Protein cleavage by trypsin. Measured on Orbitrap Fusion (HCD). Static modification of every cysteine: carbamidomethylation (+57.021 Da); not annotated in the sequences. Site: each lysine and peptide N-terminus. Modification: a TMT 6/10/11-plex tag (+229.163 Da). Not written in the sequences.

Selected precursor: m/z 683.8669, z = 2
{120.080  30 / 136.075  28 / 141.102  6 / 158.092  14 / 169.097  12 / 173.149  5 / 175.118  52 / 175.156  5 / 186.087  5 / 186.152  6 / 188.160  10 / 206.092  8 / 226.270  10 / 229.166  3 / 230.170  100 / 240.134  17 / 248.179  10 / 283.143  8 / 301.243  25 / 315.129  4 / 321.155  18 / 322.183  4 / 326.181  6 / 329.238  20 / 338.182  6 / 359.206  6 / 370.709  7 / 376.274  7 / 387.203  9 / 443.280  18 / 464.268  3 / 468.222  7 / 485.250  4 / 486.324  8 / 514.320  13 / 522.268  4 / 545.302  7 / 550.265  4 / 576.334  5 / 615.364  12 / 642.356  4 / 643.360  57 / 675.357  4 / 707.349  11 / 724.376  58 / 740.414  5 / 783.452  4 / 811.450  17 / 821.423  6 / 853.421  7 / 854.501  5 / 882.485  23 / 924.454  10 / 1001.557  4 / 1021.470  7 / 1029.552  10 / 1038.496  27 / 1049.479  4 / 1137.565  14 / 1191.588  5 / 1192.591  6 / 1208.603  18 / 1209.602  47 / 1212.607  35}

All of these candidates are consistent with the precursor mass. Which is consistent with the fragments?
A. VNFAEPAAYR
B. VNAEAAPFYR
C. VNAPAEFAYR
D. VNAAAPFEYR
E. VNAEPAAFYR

VNAEPAAFYR, option E. Count of matched b and y ions: 7 for A, 13 for B, 10 for C, 9 for D and 15 for E.

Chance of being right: 0.99
Fragment assignments:
| m/z | ion |
|---|---|
| 120.080 | F immonium |
| 136.075 | Y immonium |
| 141.102 | internal-PA-CO |
| 158.092 | y1-NH3 |
| 169.097 | internal-PA |
| 175.118 | y1 |
| 186.087 | internal-NA |
| 230.170 | intact tag |
| 240.134 | internal-PAA |
| 301.243 | a1 |
| 315.129 | internal-NAE |
| 321.155 | y2-NH3 |
| 329.238 | b1 |
| 338.182 | y2 |
| 387.203 | internal-PAAF |
| 443.280 | b2 |
| 468.222 | y3-NH3 |
| 485.250 | y3 |
| 486.324 | a3 |
| 514.320 | b3 |
| 550.265 | internal-PAAFY |
| 615.364 | a4 |
| 643.360 | b4 |
| 675.357 | precursor-NH3²⁺ |
| 707.349 | y6-NH3 |
| 724.376 | y6 |
| 740.414 | b5 |
| 783.452 | a6 |
| 811.450 | b6 |
| 853.421 | y7 |
| 882.485 | b7 |
| 924.454 | y8 |
| 1001.557 | a8 |
| 1021.470 | y9-NH3 |
| 1029.552 | b8 |
| 1038.496 | y9 |